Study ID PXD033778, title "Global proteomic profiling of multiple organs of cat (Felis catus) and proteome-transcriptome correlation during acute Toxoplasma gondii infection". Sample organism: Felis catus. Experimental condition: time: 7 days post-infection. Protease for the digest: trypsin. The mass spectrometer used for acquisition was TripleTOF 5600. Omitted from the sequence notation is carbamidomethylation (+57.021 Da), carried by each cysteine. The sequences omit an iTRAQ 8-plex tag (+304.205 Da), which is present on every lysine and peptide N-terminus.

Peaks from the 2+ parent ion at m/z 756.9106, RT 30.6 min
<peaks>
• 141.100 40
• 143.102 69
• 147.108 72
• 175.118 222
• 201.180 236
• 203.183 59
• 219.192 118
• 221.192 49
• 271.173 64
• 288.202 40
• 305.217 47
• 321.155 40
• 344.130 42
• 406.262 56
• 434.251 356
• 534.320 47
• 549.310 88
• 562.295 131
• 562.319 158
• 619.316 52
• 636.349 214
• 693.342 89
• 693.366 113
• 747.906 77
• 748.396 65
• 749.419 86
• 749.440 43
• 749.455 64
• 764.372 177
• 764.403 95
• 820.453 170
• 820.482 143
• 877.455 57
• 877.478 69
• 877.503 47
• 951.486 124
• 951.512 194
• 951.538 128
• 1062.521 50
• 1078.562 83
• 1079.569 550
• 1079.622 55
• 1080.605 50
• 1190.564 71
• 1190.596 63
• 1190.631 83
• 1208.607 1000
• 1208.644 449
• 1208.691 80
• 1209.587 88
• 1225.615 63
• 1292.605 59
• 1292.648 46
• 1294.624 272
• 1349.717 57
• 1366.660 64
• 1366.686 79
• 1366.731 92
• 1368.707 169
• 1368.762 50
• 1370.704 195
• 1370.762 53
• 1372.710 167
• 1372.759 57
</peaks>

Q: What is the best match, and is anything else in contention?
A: {"EQMAISGGFIR": "very strong"}

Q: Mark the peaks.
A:
m/z 175.118: y(1)
m/z 271.173: y(2)-NH3
m/z 288.202: y(2)
m/z 406.262: a(1)
m/z 434.251: b(1)
m/z 534.320: a(2)
m/z 549.310: y(5)
m/z 562.319: b(2)
m/z 619.316: y(6)-NH3
m/z 636.349: y(6)
m/z 693.366: b(3)
m/z 747.906: precursor-H2O++
m/z 748.396: precursor-NH3++
m/z 749.440: y(7)
m/z 764.403: b(4)
m/z 820.482: y(8)
m/z 877.478: b(5)
m/z 951.512: y(9)
m/z 1062.521: y(10)-NH3
m/z 1078.562: b(8)
m/z 1079.569: y(10)
m/z 1208.607: b(9)-NH3
m/z 1225.615: b(9)

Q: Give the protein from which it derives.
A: Multifunctional fusion protein (SNAP25, A0ABI7XS75), residues 153 to 163.

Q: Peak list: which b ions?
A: b1, b2, b3, b4, b5, b8 and b9.

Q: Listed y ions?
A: y1, y2, y5, y6, y7, y8, y9 and y10.